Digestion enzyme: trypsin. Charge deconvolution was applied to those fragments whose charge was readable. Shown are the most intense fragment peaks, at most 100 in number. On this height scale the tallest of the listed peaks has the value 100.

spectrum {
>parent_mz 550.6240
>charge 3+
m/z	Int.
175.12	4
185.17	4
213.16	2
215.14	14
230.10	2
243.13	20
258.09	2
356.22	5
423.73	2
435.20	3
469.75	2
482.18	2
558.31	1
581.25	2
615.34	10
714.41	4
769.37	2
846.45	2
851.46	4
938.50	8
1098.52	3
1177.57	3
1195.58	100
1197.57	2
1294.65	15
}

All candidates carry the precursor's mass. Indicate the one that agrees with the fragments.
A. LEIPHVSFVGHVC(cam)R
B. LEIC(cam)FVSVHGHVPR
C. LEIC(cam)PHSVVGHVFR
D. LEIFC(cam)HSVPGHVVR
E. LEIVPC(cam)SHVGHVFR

Choice E, LEIVPC(cam)SHVGHVFR. Matched b and y ions per candidate: 5 for A, 4 for B, 7 for C, 4 for D and 12 for E.

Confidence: almost certain, 99%
Peak assignments: 175.12 [y_1]; 185.17 [IV-CO internal]; 213.16 [IV internal]; 215.14 [a_2]; 230.10 [PC(cam)-CO internal]; 243.13 [b_2]; 258.09 [PC(cam) internal]; 356.22 [b_3]; 469.75 [y_8(2+)]; 482.18 [PC(cam)SH internal]; 558.31 [y_4]; 615.34 [y_5]; 714.41 [y_6]; 851.46 [y_7]; 938.50 [y_8]; 1098.52 [y_9]; 1177.57 [y_10-H2O]; 1195.58 [y_10]; 1294.65 [y_11]